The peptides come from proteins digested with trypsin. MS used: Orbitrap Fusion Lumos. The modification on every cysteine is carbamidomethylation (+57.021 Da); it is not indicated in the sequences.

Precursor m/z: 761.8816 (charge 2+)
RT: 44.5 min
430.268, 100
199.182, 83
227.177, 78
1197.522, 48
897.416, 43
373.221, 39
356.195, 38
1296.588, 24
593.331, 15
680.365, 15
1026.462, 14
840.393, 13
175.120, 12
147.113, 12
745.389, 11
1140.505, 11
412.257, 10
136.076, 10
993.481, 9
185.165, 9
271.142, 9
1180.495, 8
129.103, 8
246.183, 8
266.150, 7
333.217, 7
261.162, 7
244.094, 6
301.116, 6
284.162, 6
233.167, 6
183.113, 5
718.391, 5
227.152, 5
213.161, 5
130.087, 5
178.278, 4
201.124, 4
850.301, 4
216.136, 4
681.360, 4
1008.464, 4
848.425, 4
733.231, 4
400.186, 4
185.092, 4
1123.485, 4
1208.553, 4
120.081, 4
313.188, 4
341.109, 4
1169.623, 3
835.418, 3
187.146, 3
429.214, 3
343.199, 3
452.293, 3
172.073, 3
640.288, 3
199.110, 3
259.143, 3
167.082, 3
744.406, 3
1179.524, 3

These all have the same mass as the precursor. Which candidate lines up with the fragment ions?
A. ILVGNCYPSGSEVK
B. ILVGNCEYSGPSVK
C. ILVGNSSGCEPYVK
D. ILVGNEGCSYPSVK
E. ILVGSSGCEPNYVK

D = ILVGNEGCSYPSVK. b and y ions that find a matching peak: 7 for A, 9 for B, 7 for C, 13 for D and 6 for E.

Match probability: 99%
Peak annotations: y1-H2O at 129.10, y1-NH3 at 130.09, Y immonium at 136.08, y1 at 147.11, int(PS-H2O) at 167.08, int(GN) at 172.07, int(PS) at 185.09, int(LV-CO) at 185.17, a2 at 199.18, int(LV) at 213.16, b2 at 227.18, int(NE) at 244.09, y2 at 246.18, int(PSV-H2O) at 266.15, int(VGN) at 271.14, int(PSV) at 284.16, int(GNE) at 301.12, y3 at 333.22, int(VGNE) at 400.19, y4-H2O at 412.26, y4 at 430.27, y5 at 593.33, y12-NH3++ at 640.29, y6 at 680.37, y7 at 840.39, y8 at 897.42, y9 at 1026.46, y10-NH3 at 1123.49, y10 at 1140.51, y11-H2O at 1179.52, y11-NH3 at 1180.50, y11 at 1197.52, y12 at 1296.59